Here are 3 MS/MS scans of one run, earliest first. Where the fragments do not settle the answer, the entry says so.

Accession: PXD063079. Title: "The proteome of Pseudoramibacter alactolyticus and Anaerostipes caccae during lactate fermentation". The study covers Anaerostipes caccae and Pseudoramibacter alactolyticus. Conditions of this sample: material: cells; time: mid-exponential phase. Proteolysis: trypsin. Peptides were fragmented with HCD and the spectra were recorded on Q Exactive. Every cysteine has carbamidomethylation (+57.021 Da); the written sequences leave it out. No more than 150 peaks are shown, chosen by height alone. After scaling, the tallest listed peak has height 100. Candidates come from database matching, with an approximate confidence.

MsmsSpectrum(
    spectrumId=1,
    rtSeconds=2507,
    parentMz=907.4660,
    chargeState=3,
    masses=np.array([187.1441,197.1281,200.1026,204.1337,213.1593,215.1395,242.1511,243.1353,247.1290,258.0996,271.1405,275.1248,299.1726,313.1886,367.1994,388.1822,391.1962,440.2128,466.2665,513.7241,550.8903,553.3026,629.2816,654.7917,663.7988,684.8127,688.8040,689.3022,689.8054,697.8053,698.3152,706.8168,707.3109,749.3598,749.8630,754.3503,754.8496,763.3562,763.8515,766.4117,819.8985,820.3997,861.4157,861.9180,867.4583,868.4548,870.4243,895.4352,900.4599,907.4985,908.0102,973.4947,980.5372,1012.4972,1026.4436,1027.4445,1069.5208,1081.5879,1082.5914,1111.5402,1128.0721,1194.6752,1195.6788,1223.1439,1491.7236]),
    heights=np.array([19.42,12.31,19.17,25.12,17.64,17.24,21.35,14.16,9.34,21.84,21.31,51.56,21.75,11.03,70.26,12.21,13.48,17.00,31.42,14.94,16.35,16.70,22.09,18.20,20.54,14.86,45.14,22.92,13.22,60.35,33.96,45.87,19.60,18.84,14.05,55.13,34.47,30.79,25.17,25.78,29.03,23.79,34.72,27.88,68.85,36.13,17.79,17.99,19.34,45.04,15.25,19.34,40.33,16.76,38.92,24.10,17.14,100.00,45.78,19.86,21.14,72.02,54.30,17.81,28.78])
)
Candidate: HHTYRDSEPTTSILTITSNVVYGK isolated at M+1
Chance of being right: 0.90
Backbone bonds with an ion: 11 of 23 | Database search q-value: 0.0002 | Source protein: Formate acetyltransferase (pflB, E6MHQ6) | Residues: 583-606 | Residues whose order the peaks leave open: T3-E8, P9-S12, S18-V20, G23-K24
Assignments: 187.14: int(LT-CO); 197.13: int(LT-H2O); 204.13: y2+; 215.14: int(LT); 247.13: a2+; 275.12: b2+; 313.19: int(NVV); 367.20: y3+; 466.27: y4+; 513.72: b8++; 654.79: b11-NH3++; 697.81: b12-H2O++; 706.82: b12++; 754.35: b13-H2O++; 754.85: b13-H2O++ iso1; 763.36: b13++; 763.85: b13++ iso1; 766.41: y7+; 819.90: b14++; 820.40: b14++ iso1; 861.42: b15-H2O++; 861.92: b15-H2O++ iso1; 867.46: y8+; 868.45: y8+ iso1; 870.42: b15++; 980.54: y9+; 1012.50: b18-NH3++; 1026.44: b8+; 1027.44: b8+ iso1; 1069.52: b19-NH3++; 1081.59: y10+; 1082.59: y10+ iso1; 1194.68: y11+; 1195.68: y11+ iso1; 1223.14: y22++

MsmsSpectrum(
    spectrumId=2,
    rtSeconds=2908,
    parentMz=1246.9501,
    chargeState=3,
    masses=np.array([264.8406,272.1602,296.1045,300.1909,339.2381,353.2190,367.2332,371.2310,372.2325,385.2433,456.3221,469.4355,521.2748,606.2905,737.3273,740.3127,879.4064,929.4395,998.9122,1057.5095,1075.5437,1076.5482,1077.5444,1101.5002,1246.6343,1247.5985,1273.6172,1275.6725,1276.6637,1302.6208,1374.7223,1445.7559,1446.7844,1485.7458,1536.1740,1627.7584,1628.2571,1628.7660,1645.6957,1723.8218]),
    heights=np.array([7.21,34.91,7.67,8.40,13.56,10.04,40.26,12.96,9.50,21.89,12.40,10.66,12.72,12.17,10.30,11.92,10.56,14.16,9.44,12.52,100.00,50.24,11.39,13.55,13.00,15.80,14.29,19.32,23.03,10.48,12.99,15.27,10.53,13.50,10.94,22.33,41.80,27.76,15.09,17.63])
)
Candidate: ALSLVPIHEEMHQVEN(deam)WDYAVTVPVKDDKMDK isolated at M+1
Chance of being right: 0.75
Next best: ALSLVPIHEEMHQVENWDYAVTVPVKDDKMDK isolated at M+2 - 0.10
The 1 Da shift has two readings: isotope or deamidation.
Source protein: Pyruvate:ferredoxin oxidoreductase (nifJ, E6MEU9) | Residues: 768-799
Assignments for the leading candidate: 272.16: b3+; 300.19: int(SLV); 367.23: b4-H2O+; 371.23: int(AVTV); 385.24: b4+; 521.27: y4+; 606.29: int(PIHEE); 737.33: int(PIHEEM); 1075.54: y9+; 1076.55: y9+ iso1; 1077.54: y9+ iso2; 1273.62: b22-H2O++; 1275.67: y11+; 1374.72: y12+; 1445.76: y13+; 1485.75: b13+; 1627.76: y27++; 1628.26: y27++ iso1; 1628.77: y27++ iso2

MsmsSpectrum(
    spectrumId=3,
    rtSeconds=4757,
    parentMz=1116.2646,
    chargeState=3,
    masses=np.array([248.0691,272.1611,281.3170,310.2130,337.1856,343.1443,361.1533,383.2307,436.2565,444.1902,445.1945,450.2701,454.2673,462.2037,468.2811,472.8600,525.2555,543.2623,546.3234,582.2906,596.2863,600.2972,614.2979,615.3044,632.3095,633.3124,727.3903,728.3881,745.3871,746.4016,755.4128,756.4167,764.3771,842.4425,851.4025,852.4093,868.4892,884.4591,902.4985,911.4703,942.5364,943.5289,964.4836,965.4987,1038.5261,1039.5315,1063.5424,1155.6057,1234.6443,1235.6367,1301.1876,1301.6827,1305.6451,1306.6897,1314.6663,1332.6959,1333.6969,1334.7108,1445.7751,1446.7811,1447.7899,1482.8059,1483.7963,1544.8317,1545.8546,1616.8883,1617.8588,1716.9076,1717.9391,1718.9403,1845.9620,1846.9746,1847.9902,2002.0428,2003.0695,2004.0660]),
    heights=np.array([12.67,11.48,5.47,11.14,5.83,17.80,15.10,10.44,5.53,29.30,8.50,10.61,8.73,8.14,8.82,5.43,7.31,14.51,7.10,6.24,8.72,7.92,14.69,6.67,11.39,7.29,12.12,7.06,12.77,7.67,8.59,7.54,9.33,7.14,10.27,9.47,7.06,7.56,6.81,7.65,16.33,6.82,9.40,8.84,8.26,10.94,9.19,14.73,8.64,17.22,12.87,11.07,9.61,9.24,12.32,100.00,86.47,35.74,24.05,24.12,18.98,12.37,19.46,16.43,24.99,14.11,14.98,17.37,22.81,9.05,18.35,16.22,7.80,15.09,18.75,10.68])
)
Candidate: CSLTVALPVISAMGVETAVIPTAVLSTHTMFK isolated at M+2
Chance of being right: 0.99
Backbone bonds with an ion: 17 of 31 | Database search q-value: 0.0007 | Source protein: pyridoxal kinase (HMP0721_1748, E6MIB3) | Residues: 16-47 | Residues whose order the peaks leave open: C1-S2, V5-A6, V9-M13, G14-V15, T17-A18, T22-A23, T27-K32
Assignments: 248.07: b2+; 272.16: int(TVA); 310.21: int(LPV); 343.14: b3-H2O+; 361.15: b3+; 444.19: b4-H2O+; 445.19: b4-H2O+ iso1; 462.20: b4+; 468.28: int(PVISA); 543.26: b5-H2O+; 614.30: b6-H2O+; 615.30: b6-H2O+ iso1; 632.31: b6+; 633.31: b6+ iso1; 727.39: b7-H2O+; 728.39: b7-H2O+ iso1; 745.39: b7+; 764.38: y6+; 842.44: b8+; 851.40: y7+; 852.41: y7+ iso1; 964.48: y8+; 1063.54: y9+; 1235.64: y11+; 1314.67: y12-H2O+; 1332.70: y12+; 1333.70: y12+ iso1; 1334.71: y12+ iso2; 1445.78: y13+; 1446.78: y13+ iso1; 1447.79: y13+ iso2; 1483.80: y29-H2O++; 1544.83: y14+; 1716.91: y16+; 1845.96: y17+; 1846.97: y17+ iso1; 1847.99: y17+ iso2; 2002.04: y19+